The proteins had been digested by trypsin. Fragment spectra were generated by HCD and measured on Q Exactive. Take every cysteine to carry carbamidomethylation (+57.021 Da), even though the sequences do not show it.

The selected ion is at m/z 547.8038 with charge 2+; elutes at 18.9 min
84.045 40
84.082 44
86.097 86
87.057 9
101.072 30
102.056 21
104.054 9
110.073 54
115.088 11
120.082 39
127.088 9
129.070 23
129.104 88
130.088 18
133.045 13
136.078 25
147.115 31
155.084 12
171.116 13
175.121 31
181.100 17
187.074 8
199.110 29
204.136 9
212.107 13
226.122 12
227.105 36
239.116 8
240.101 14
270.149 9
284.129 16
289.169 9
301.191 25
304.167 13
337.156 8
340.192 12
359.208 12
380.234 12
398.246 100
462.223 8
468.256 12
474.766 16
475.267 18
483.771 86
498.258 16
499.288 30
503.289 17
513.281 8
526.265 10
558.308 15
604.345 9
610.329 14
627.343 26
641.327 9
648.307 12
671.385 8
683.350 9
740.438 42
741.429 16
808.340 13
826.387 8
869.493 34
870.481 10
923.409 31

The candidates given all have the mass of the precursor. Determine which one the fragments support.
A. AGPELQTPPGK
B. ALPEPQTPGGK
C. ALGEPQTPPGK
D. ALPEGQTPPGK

Answer: A

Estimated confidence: secure
Identified fragments: 398.246 -> y4 | 129.104 -> y1-H2O | 483.771 -> y9^2 | 86.097 -> imm(L/I) | 84.082 -> imm(K-NH3) | 740.438 -> y7 | 84.045 -> imm(E-H2O) | 869.493 -> y8 | 147.115 -> y1 | 499.288 -> y5 | 101.072 -> a2 | 627.343 -> y6 | 301.191 -> y3 | 102.056 -> imm(E) | 130.088 -> y1-NH3 | 475.267 -> y9-NH3^2 | 474.766 -> y9-H2O^2 | 284.129 -> GPE internal | 610.329 -> y6-NH3 | 468.256 -> b5 | 380.234 -> y4-H2O | 226.122 -> b3 | 340.192 -> PEL internal | 204.136 -> y2 | 337.156 -> b4-H2O